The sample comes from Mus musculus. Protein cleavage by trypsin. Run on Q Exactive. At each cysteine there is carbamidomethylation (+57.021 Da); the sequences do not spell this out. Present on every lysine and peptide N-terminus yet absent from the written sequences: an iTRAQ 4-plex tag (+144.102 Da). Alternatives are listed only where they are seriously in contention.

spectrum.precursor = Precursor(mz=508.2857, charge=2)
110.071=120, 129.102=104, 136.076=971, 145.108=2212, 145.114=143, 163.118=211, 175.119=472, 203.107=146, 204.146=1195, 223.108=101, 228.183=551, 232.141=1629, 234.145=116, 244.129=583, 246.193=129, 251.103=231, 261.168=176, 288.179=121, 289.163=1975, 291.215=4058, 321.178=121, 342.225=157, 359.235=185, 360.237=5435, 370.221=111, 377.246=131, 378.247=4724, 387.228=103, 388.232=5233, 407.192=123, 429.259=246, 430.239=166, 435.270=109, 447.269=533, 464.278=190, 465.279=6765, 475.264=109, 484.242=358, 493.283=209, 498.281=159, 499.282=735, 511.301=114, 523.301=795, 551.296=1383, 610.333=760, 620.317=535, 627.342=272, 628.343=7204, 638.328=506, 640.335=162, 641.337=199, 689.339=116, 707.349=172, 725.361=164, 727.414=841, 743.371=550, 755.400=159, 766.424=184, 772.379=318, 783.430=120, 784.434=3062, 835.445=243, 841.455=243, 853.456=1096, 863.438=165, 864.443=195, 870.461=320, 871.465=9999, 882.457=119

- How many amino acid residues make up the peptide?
  Its length is 7 residues.

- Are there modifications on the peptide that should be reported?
  No, none.

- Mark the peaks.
  y1 = 291.215, y2 = 378.247, y3 = 465.279, y4 = 628.343, y5 = 727.414, y6 = 784.434, b1 = 232.141, b2 = 289.163, b3 = 388.232, b4 = 551.296, b5 = 638.328, b6 = 725.361, y3-H2O = 447.269, y4-H2O = 610.333, y6-H2O = 766.424, b3-H2O = 370.221, b5-H2O = 620.317, b6-H2O = 707.349, a1 = 204.146, a2 = 261.168, a3 = 360.237, a4 = 523.301, p-H2O 2+ = 499.282, int(YS-CO) = 223.108, int(YS) = 251.103, int(GVYS) = 407.192, Imm-Y = 136.076, tag ion = 145.108

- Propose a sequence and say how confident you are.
  SGVYSSK
Assignment confidence: confident

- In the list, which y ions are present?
  y1, y2, y3, y4, y5 and y6.

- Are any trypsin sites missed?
  None present.

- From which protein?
  Pro-cathepsin H (Ctsh, P49935), residues 262 to 268.